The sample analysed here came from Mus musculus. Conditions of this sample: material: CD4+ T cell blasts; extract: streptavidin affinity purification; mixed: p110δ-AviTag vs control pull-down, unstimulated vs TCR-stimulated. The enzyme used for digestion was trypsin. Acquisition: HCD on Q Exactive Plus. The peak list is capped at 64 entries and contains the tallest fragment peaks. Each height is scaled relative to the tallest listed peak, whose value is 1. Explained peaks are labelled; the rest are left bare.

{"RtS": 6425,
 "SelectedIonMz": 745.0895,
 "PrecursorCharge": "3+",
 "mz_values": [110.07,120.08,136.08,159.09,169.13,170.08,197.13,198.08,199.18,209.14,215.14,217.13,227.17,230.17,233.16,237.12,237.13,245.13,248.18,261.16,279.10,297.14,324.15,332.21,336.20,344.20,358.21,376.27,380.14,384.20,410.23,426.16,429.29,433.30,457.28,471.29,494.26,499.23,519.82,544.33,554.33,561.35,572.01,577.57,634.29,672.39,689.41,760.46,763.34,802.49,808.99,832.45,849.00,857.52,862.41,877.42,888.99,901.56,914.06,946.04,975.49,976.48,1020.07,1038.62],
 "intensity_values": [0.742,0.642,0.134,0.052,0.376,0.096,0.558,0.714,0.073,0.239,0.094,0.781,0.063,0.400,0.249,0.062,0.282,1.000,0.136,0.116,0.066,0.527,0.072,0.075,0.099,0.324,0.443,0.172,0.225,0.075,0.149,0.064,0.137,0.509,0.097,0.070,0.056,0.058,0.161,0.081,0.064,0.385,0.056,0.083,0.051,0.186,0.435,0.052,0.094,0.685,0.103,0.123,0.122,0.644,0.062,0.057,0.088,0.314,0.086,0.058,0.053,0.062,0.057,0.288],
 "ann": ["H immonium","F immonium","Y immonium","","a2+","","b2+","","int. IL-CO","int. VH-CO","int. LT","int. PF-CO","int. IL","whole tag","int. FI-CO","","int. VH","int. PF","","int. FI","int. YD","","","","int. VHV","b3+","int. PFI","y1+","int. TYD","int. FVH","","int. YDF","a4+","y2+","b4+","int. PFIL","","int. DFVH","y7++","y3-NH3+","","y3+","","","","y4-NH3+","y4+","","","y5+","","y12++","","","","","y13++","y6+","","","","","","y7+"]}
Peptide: VPFILTYDFVHVIQQGK[+229.1629] [very strong]
Molecular formula: C105[13C]4H166N23[15N]O26; Theoretical neutral mass: 2232.2510 Da; Matched intensity: 75%; Cleavages seen: 11 of 16; Measured neutral mass: 2232.247 Da; Residues whose order the peaks leave open: V1-P2, T6-V10